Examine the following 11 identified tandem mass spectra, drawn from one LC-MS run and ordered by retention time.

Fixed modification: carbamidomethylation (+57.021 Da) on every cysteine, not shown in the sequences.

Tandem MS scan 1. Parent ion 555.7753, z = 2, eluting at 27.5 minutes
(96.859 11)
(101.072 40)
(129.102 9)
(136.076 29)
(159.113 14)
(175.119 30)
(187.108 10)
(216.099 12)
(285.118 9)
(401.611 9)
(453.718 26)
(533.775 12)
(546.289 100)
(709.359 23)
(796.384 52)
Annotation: y5 at 546.29 | y6 at 709.36 | y7 at 796.38 | b2 at 187.11 | y1-H2O at 129.10 | y8-H2O^2+ at 453.72 | a2 at 159.11 | internal SQ at 216.10 | immonium Q at 101.07 | immonium Y at 136.08
Best hit: VSQSYPSSQK
Match confidence: probable
Lower-ranked matches: none close

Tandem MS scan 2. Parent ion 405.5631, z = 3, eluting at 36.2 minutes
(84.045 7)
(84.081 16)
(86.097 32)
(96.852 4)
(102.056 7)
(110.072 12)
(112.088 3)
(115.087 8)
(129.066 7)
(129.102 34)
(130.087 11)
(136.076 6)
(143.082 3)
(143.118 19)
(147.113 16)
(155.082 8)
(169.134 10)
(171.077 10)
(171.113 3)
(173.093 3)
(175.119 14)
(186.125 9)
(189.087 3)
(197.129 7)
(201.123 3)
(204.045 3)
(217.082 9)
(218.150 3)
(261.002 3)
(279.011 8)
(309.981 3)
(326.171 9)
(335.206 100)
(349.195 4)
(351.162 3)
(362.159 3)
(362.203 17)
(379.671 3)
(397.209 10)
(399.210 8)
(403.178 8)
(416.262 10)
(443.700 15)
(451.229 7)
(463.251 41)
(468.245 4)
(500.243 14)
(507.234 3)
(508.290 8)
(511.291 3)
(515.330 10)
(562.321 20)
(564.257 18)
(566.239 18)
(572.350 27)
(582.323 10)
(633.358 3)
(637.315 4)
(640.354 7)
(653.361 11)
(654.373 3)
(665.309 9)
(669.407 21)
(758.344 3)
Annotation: y1 at 147.11 | y2 at 218.15 | y4 at 362.20 | y5 at 463.25 | y6 at 562.32 | y7 at 633.36 | b2 at 186.13 | b5 at 511.29 | b6 at 582.32 | b7 at 653.36 | y1-H2O at 129.10 | y1-NH3 at 130.09 | y2-NH3 at 201.12 | y4-NH3^2+ at 173.09 | internal PVE at 326.17 | internal PVEA at 397.21 | internal PVEAA at 468.25 | immonium E-H2O at 84.05 | immonium K-NH3 at 84.08 | immonium E at 102.06
Best hit: GKPVEAAVTGSAK
Match confidence: secure
Lower-ranked matches: none close

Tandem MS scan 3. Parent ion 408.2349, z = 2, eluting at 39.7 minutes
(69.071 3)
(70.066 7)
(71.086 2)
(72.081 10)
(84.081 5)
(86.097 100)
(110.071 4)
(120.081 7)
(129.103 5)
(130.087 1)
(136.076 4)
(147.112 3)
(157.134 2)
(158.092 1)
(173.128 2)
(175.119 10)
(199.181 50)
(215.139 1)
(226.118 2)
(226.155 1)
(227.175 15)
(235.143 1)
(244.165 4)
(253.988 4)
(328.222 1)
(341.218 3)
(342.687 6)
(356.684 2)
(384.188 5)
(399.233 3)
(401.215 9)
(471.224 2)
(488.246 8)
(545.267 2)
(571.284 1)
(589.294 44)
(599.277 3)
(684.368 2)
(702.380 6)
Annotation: y1 at 175.12 | y3 at 401.22 | y4 at 488.25 | y5 at 589.29 | y6 at 702.38 | b2 at 227.18 | b3 at 328.22 | y1-NH3 at 158.09 | y3-NH3 at 384.19 | y4-NH3 at 471.22 | y5-H2O at 571.28 | y6-H2O at 684.37 | y6-H2O^2+ at 342.69 | a2 at 199.18 | p-H2O^2+ at 399.23 | internal LT at 215.14 | immonium P at 70.07 | immonium L/I at 86.10
Best hit: ILTSPER
Match confidence: secure
Lower-ranked matches: none close

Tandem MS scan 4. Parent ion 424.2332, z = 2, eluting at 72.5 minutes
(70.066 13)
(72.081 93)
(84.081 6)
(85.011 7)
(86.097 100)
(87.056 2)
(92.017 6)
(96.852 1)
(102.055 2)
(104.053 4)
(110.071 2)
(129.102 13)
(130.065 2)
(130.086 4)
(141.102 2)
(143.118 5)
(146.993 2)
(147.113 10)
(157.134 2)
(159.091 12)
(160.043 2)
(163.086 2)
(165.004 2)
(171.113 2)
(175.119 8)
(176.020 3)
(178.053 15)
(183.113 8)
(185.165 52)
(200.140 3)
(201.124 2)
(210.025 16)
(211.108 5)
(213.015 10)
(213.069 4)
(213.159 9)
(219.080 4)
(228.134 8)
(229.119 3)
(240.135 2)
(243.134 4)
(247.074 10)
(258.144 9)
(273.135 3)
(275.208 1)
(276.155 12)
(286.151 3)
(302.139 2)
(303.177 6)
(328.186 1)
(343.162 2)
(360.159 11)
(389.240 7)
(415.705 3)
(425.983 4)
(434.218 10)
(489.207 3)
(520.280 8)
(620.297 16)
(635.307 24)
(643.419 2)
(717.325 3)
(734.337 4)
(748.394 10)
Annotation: y1 at 147.11 | y2 at 276.16 | y3 at 389.24 | y4 at 520.28 | y5 at 635.31 | y6 at 748.39 | b2 at 213.16 | b3 at 328.19 | y1-H2O at 129.10 | y1-NH3 at 130.09 | y2-H2O at 258.14 | a2 at 185.17 | internal LD-CO at 201.12 | internal DM-CO at 219.08 | internal LD at 229.12 | internal LE at 243.13 | internal DM at 247.07 | internal LDM at 360.16 | immonium V at 72.08 | immonium K-NH3 at 84.08 | immonium L/I at 86.10 | immonium E at 102.06 | immonium M at 104.05
Best hit: VLDMLEK
Match confidence: secure
Lower-ranked matches: none close

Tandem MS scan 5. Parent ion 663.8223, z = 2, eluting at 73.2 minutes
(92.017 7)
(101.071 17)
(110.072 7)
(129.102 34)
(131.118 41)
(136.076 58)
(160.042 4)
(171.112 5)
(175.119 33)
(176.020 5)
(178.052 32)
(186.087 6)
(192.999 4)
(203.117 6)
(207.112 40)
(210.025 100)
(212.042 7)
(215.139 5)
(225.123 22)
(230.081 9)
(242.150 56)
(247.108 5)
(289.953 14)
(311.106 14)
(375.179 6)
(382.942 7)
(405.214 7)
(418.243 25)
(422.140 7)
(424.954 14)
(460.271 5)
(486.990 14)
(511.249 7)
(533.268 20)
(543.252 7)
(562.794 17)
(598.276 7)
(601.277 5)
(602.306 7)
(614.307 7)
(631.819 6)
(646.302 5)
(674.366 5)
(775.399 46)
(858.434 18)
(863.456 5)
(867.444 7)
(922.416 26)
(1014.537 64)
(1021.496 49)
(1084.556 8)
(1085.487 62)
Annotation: y1 at 175.12 | y4 at 418.24 | y5 at 533.27 | y7 at 775.40 | y8 at 922.42 | y9 at 1085.49 | y9^2+ at 543.25 | b2 at 242.15 | b3 at 405.21 | y8-CH4SO at 858.43 | y9-CH4SO at 1021.50 | y9-CH4SO^2+ at 511.25 | y10-H2O^2+ at 598.28 | b2-NH3 at 225.12 | p-CH4SO^2+ at 631.82 | immonium Q at 101.07 | immonium Y at 136.08
Best hit: LQYM[Oxidation]IEDSGVR
Match confidence: secure
Lower-ranked matches: none close

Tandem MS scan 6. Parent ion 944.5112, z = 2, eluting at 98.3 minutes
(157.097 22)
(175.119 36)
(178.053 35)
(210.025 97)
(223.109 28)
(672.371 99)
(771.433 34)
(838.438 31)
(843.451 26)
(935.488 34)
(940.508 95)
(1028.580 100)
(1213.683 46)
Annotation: y1 at 175.12 | y6 at 672.37 | y7 at 771.43 | y10 at 1028.58 | y12 at 1213.68 | y16^2+ at 838.44
Best hit: LVEFDAGKGTVVPSLAER
Match confidence: probable
Lower-ranked matches: none close

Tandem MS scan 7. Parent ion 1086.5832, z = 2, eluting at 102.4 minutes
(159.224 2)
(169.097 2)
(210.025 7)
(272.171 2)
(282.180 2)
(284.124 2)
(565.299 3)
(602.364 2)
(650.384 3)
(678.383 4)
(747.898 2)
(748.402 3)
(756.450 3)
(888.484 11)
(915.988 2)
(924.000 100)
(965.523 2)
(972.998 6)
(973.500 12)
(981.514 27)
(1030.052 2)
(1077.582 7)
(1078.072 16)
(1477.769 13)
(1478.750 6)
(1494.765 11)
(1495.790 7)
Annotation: y2 at 272.17 | y6 at 756.45 | y13 at 1494.77 | y13^2+ at 747.90 | y16^2+ at 888.48 | y17^2+ at 924.00 | y18^2+ at 981.51 | y19^2+ at 1030.05 | b6 at 565.30 | b7 at 678.38 | y8-NH3 at 965.52 | y13-NH3 at 1477.77 | y18-NH3^2+ at 973.00 | a7 at 650.38 | p-H2O^2+ at 1077.58 | p-NH3^2+ at 1078.07 | internal AP at 169.10 | internal PAL at 282.18 | internal PDA at 284.12 | y13^2+ M+1 at 748.40 | y18-NH3^2+ M+1 at 973.50
Best hit: LPDAPALPLACAPESIRQPR
Match confidence: probable
Lower-ranked matches: none close

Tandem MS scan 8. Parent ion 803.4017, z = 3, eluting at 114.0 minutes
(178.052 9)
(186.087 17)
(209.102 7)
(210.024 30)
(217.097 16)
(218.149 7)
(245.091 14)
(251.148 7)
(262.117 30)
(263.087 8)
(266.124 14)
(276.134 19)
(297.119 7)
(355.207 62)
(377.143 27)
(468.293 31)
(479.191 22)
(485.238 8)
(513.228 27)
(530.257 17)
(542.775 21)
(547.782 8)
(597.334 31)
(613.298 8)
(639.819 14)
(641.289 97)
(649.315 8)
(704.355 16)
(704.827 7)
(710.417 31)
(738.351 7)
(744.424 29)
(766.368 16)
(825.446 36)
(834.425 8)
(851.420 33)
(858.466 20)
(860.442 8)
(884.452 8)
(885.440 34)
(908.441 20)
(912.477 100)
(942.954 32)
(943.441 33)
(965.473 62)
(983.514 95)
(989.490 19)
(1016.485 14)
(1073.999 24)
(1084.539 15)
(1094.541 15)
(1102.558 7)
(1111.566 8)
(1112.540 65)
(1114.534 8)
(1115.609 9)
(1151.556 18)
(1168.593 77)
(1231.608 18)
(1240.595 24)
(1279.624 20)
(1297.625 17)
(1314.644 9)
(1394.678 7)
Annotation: y2 at 218.15 | y3 at 355.21 | y4 at 468.29 | y5 at 597.33 | y6 at 710.42 | y7 at 825.45 | y8 at 912.48 | y9 at 983.51 | y10 at 1111.57 | y11 at 1168.59 | y17^2+ at 884.45 | b2 at 263.09 | b4 at 513.23 | b5 at 641.29 | b6 at 738.35 | b7 at 851.42 | b8 at 908.44 | b9 at 965.47 | b10 at 1112.54 | b11 at 1240.60 | b12 at 1297.63 | b12^2+ at 649.32 | y10-NH3^2+ at 547.78 | y11-NH3 at 1151.56 | y12-H2O^2+ at 639.82 | b10-H2O at 1094.54 | b12-H2O at 1279.62 | b13-NH3^2+ at 704.83 | a4 at 485.24 | a5 at 613.30 | a10 at 1084.54 | internal QG at 186.09 | internal HA at 209.10 | internal IH at 251.15 | internal GGF at 262.12 | internal HQ at 266.12 | internal FQ at 276.13
Best hit: MMIHQPLGGFQGQASDIEIHAK
Match confidence: secure
Lower-ranked matches: none close

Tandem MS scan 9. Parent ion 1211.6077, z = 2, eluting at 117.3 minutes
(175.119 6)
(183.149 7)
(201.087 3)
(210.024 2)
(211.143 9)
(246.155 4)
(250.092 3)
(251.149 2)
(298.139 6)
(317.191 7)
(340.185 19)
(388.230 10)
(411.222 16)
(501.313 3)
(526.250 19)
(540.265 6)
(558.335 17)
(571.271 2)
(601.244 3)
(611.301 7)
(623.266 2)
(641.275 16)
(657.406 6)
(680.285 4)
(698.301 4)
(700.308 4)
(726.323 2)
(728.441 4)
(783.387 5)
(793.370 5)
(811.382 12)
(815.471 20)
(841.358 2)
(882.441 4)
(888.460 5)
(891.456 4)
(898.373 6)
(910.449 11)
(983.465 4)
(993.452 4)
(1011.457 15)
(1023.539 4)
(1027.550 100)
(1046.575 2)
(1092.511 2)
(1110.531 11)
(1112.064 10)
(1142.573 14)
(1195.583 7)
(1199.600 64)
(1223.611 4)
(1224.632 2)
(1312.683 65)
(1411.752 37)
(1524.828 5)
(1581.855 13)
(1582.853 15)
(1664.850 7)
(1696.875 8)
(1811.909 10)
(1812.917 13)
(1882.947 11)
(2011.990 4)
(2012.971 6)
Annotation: y1 at 175.12 | y2 at 246.16 | y3 at 317.19 | y4 at 388.23 | y5 at 501.31 | y6 at 558.34 | y7 at 657.41 | y8 at 728.44 | y9 at 815.47 | y11 at 1027.55 | y12 at 1142.57 | y13 at 1199.60 | y14 at 1312.68 | y15 at 1411.75 | y16 at 1524.83 | y17 at 1581.86 | y18 at 1696.88 | y19 at 1811.91 | y20 at 1882.95 | y21 at 2011.99 | b2 at 201.09 | b3 at 298.14 | b4 at 411.22 | b5 at 540.27 | b6 at 611.30 | b7 at 726.32 | b8 at 841.36 | b9 at 898.37 | b10 at 1011.46 | b11 at 1110.53 | b12 at 1223.61 | b10-H2O at 993.45 | b11-H2O at 1092.51 | a10 at 983.47 | internal PL-CO at 183.15 | internal PL at 211.14 | internal EPL at 340.19 | internal PLEAD at 526.25 | internal PLEADD at 641.28 | y17 M+1 at 1582.85 | y19 M+1 at 1812.92
Best hit: AEPLEADDGLVLGDPDSAVGLAAAR
Match confidence: secure
Lower-ranked matches: none close

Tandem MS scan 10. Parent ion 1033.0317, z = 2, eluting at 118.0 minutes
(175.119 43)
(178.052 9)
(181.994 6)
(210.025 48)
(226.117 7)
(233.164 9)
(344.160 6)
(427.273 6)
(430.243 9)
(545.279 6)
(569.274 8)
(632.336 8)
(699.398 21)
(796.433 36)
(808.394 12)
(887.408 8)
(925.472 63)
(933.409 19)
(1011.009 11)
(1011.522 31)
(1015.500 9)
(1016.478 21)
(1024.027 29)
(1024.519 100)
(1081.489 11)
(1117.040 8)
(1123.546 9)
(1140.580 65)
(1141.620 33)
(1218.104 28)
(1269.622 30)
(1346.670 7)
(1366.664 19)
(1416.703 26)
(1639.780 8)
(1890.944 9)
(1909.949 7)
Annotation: y1 at 175.12 | y6 at 796.43 | y7 at 925.47 | y11 at 1366.66 | b7 at 699.40 | b11 at 1140.58 | b12 at 1269.62 | b13 at 1416.70 | b17 at 1890.94 | y5-NH3 at 632.34 | b11-NH3 at 1123.55 | p-H2O^2+ at 1024.03 | p-NH3^2+ at 1024.52
Best hit: RGVAAMLPTQDEFPYTIR
Match confidence: probable
Lower-ranked matches: none close

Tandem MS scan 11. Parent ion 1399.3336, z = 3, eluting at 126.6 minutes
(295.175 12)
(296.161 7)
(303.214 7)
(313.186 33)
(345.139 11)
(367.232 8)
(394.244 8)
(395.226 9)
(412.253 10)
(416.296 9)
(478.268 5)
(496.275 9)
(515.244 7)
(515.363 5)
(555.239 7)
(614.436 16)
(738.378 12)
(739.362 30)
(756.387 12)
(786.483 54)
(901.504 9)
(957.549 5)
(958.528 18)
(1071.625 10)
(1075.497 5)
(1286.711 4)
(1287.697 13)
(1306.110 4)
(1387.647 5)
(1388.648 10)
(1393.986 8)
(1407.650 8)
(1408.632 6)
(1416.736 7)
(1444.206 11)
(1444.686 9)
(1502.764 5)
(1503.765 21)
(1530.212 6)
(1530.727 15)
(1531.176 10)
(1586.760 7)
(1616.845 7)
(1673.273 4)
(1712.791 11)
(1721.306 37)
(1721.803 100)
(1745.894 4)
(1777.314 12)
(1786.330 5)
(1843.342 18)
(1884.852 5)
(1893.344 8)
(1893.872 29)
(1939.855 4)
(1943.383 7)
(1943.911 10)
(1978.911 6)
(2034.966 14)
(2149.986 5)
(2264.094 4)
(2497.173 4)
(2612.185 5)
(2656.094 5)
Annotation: y2 at 303.21 | y3 at 416.30 | y4 at 515.36 | y5 at 614.44 | y7 at 786.48 | y9 at 957.55 | y12 at 1286.71 | y14 at 1502.76 | b3 at 313.19 | b4 at 412.25 | b7 at 756.39 | b15 at 1586.76 | b3-H2O at 295.18 | b3-NH3 at 296.16 | b4-H2O at 394.24 | b4-NH3 at 395.23 | b5-NH3 at 496.28 | b7-H2O at 738.38 | b7-NH3 at 739.36 | internal TNE at 345.14 | internal PGDLGD at 555.24
Best hit: QIAVTNEPGDLGDLYNSFLDCEEISESELGNGDVVIKR
Match confidence: probable
Lower-ranked matches: none close

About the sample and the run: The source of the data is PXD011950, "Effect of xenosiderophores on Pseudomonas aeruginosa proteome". This one is from Pseudomonas aeruginosa PAO1. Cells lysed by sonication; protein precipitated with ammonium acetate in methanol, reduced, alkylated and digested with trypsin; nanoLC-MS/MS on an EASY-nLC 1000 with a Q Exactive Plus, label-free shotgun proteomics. Experimental condition: strain: PAO1; material: cell lysate; medium: iron-starvation medium. Digested with trypsin.